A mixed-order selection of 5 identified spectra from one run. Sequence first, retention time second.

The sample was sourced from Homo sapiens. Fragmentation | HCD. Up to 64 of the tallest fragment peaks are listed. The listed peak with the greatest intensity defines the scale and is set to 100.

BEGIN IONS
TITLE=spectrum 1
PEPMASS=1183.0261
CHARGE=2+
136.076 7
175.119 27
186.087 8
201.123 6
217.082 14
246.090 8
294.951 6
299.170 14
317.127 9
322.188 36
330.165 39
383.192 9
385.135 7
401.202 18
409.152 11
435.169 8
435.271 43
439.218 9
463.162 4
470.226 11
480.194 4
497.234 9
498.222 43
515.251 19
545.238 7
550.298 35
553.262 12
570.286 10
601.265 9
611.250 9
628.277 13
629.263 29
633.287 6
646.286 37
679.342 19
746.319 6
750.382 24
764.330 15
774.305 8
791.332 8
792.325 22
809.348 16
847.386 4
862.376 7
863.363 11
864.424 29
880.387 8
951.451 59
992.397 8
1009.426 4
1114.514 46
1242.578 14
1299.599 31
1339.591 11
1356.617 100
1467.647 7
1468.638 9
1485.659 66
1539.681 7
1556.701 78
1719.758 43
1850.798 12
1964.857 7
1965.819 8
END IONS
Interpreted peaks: 136.076 -> immonium Y, 175.119 -> y1+, 186.087 -> AN internal, 217.082 -> b2+, 246.090 -> NM internal, 299.170 -> LAN internal, 317.127 -> ANM internal, 322.188 -> y2+, 330.165 -> b3+, 383.192 -> b4-H2O+, 401.202 -> b4+, 409.152 -> NMY internal, 435.271 -> y3+, 480.194 -> ANMY internal, 497.234 -> b5-H2O+, 498.222 -> b5-NH3+, 515.251 -> b5+, 550.298 -> y4+, 628.277 -> b6-H2O+, 629.263 -> b6-NH3+, 646.286 -> b6+, 679.342 -> y5+, 750.382 -> y6+, 791.332 -> b7-H2O+, 792.325 -> b7-NH3+, 809.348 -> b7+, 847.386 -> y7-NH3+, 862.376 -> b8-H2O+, 863.363 -> b8-NH3+, 864.424 -> y7+, 880.387 -> b8+, 951.451 -> y8+, 992.397 -> b9-NH3+, 1009.426 -> b9+, 1114.514 -> y9+, 1242.578 -> y10+, 1299.599 -> y11+, 1339.591 -> y12-NH3+, 1356.617 -> y12+, 1467.647 -> y13-H2O+, 1468.638 -> y13-NH3+, 1485.659 -> y13+, 1539.681 -> y14-NH3+, 1556.701 -> y14+, 1719.758 -> y15+, 1850.798 -> y16+, 1964.857 -> y17+
Match: TDLANMYAEGGQYSNAEDIFR (firm)
Recorded at 50.5 min

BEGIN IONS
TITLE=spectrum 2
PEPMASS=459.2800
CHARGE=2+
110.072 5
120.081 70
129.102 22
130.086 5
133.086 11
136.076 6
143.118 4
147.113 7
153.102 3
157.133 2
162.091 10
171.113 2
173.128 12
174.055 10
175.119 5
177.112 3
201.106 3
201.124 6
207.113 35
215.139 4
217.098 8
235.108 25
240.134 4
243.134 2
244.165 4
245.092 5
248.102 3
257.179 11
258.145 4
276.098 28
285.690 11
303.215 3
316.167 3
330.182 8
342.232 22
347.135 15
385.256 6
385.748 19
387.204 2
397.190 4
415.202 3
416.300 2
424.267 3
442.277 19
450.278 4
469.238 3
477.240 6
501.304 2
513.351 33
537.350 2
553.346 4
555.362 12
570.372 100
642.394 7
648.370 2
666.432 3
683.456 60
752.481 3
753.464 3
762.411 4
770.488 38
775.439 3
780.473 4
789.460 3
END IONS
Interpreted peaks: 120.081 -> immonium F, 129.102 -> y1-H2O+, 130.086 -> y1-NH3+, 143.118 -> LG-CO internal, 147.113 -> y1+, 171.113 -> LG internal, 173.128 -> SL-CO internal, 201.124 -> SL internal, 207.113 -> a2+, 217.098 -> b2-H2O+, 235.108 -> b2+, 240.134 -> SLG-H2O internal, 257.179 -> y4++, 258.145 -> SLG internal, 285.690 -> y5++, 303.215 -> y2+, 330.182 -> b3-H2O+, 342.232 -> y6++, 385.748 -> y7++, 387.204 -> b4-H2O+, 416.300 -> y3+, 424.267 -> GPLR internal, 450.278 -> parent-H2O++, 513.351 -> y4+, 553.346 -> y5-NH3+, 570.372 -> y5+, 666.432 -> y6-NH3+, 683.456 -> y6+, 752.481 -> y7-H2O+, 753.464 -> y7-NH3+, 770.488 -> y7+
Match: FSLGPLRK (good)
Recorded at 37.9 min

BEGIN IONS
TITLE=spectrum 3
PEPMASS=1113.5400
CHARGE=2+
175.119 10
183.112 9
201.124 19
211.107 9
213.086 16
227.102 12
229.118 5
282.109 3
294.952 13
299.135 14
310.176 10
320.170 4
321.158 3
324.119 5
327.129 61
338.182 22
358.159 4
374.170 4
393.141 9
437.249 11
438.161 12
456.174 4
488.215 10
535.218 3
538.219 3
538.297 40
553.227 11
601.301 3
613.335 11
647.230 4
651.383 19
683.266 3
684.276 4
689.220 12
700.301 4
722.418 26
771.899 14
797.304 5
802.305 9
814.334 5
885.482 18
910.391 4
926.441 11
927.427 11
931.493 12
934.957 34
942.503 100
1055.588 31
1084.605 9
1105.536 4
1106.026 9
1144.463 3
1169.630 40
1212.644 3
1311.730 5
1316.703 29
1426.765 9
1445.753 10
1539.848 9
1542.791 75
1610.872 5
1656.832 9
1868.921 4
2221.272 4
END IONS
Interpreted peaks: 175.119 -> y1+, 201.124 -> a2+, 211.107 -> b2-H2O+, 213.086 -> PD internal, 227.102 -> EP internal, 229.118 -> b2+, 320.170 -> y2-H2O+, 321.158 -> y2-NH3+, 327.129 -> PDN internal, 338.182 -> y2+, 358.159 -> b3+, 374.170 -> PEF internal, 437.249 -> y3+, 456.174 -> EPDN internal, 488.215 -> NPEF internal, 538.297 -> y4+, 553.227 -> PDNPE internal, 601.301 -> PEFNI internal, 651.383 -> y5+, 684.276 -> b6+, 722.418 -> y6+, 771.899 -> y13++, 885.482 -> y7+, 926.441 -> y16-NH3++, 934.957 -> y16++, 942.503 -> y8+, 1055.588 -> y9+, 1169.630 -> y10+, 1316.703 -> y11+, 1445.753 -> y12+, 1542.791 -> y13+, 1656.832 -> y14+, 1868.921 -> y16+
Match: EVEPDNPEFNIGYAITVYR (firm)
Recorded at 55.3 min

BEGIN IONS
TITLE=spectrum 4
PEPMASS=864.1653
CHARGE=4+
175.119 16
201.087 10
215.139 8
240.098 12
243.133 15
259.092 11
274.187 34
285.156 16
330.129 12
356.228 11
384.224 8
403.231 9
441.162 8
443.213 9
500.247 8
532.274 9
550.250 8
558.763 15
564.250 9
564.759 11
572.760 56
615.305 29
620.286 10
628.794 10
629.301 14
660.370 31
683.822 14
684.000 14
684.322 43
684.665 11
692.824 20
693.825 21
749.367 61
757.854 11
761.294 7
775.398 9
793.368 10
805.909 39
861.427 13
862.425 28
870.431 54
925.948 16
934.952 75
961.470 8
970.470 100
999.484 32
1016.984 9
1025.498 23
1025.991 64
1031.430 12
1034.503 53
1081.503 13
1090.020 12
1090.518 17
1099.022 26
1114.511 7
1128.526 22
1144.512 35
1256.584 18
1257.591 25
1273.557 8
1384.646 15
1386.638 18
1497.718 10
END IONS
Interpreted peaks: 175.119 -> y1+, 201.087 -> AE internal, 215.139 -> LE-CO internal, 243.133 -> LE internal, 259.092 -> EE internal, 274.187 -> y2+, 330.129 -> AEE internal, 403.231 -> y3+, 443.213 -> AEEI internal, 500.247 -> y8++, 532.274 -> y4+, 564.759 -> y9++, 620.286 -> y10-NH3++, 628.794 -> y10++, 629.301 -> y10++ isotope, 660.370 -> y5+, 683.822 -> y11-H2O++, 692.824 -> y11++, 749.367 -> y12++, 775.398 -> y6+, 805.909 -> y13++, 861.427 -> y14-H2O++, 862.425 -> y7+, 870.431 -> y14++, 925.948 -> y15-H2O++, 934.952 -> y15++, 961.470 -> y16-H2O++, 970.470 -> y16++, 999.484 -> y8+, 1025.498 -> y17-H2O++, 1025.991 -> y17-NH3++, 1034.503 -> y17++, 1090.020 -> y18-H2O++, 1090.518 -> y18-H2O++ isotope, 1099.022 -> y18++, 1128.526 -> y9+, 1256.584 -> y10+, 1257.591 -> y10+ isotope, 1384.646 -> y11+, 1497.718 -> y12+
Match: KGQNKDALEC[Carbamidomethyl]LEQAEEIIQQEHSDKEEVR (good)
Recorded at 58.8 min

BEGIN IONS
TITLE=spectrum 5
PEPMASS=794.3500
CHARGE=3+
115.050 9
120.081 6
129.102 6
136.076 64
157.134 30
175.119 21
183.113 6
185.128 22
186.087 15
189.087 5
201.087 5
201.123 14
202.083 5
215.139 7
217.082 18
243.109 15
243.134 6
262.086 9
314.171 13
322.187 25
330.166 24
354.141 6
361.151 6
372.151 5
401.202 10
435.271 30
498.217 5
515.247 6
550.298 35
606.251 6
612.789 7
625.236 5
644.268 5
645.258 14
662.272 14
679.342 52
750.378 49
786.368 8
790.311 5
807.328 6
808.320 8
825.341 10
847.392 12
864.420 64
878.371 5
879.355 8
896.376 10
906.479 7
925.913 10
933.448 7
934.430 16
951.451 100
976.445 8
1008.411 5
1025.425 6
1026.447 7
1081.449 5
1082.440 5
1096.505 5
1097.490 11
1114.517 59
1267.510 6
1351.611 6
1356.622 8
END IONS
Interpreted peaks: 115.050 -> GG internal, 120.081 -> immonium F, 136.076 -> immonium Y, 157.134 -> LA-CO internal, 175.119 -> y1+, 185.128 -> LA internal, 186.087 -> AN internal, 189.087 -> a2+, 201.087 -> AE internal, 202.083 -> SN internal, 217.082 -> b2+, 243.109 -> GGQ internal, 262.086 -> NM[Oxidation] internal, 322.187 -> y2+, 330.166 -> b3+, 372.151 -> EGGQ internal, 401.202 -> b4+, 435.271 -> y3+, 498.217 -> b5-NH3+, 515.247 -> b5+, 550.298 -> y4+, 612.789 -> y10-H2O++, 644.268 -> b6-H2O+, 645.258 -> b6-NH3+, 679.342 -> y5+, 750.378 -> y6+, 807.328 -> b7-H2O+, 808.320 -> b7-NH3+, 825.341 -> b7+, 847.392 -> y7-NH3+, 864.420 -> y7+, 878.371 -> b8-H2O+, 879.355 -> b8-NH3+, 896.376 -> b8+, 933.448 -> y8-H2O+, 934.430 -> y8-NH3+, 951.451 -> y8+, 1025.425 -> b9+, 1026.447 -> y18++, 1082.440 -> b10+, 1096.505 -> y9-H2O+, 1097.490 -> y9-NH3+, 1114.517 -> y9+, 1356.622 -> y12+
Match: TDLANM[Oxidation]YAEGGQYSNAEDIFR (firm)
Recorded at 45.8 min